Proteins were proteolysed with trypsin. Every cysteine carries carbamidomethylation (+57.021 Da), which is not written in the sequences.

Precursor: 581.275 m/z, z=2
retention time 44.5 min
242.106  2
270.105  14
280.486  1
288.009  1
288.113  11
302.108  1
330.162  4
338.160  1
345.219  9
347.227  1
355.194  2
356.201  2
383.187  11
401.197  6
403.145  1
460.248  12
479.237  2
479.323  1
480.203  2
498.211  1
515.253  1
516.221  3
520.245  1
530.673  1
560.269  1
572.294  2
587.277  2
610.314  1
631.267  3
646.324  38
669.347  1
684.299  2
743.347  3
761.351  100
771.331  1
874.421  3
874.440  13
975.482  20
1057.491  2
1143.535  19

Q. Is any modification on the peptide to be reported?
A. The answer is no.

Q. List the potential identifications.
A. DATIDWDAVR
Confidence in the match: 99%

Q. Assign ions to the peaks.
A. 345.219 -> y3, 460.248 -> y4, 646.324 -> y5, 761.351 -> y6, 874.440 -> y7, 975.482 -> y8, 288.113 -> b3, 401.197 -> b4, 516.221 -> b5, 743.347 -> y6-H2O, 479.237 -> y8-H2O^2+, 515.253 -> y9-NH3^2+, 270.105 -> b3-H2O, 383.187 -> b4-H2O, 498.211 -> b5-H2O, 684.299 -> b6-H2O, 330.162 -> int. TID

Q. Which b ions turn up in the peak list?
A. b3, b4 and b5.

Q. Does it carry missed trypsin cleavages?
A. It has none.

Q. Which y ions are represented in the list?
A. y3, y4, y5, y6, y7 and y8.

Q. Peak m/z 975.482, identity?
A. It is y8 at m/z 975.482: the last 8 residues (TIDWDAVR), charge 1+.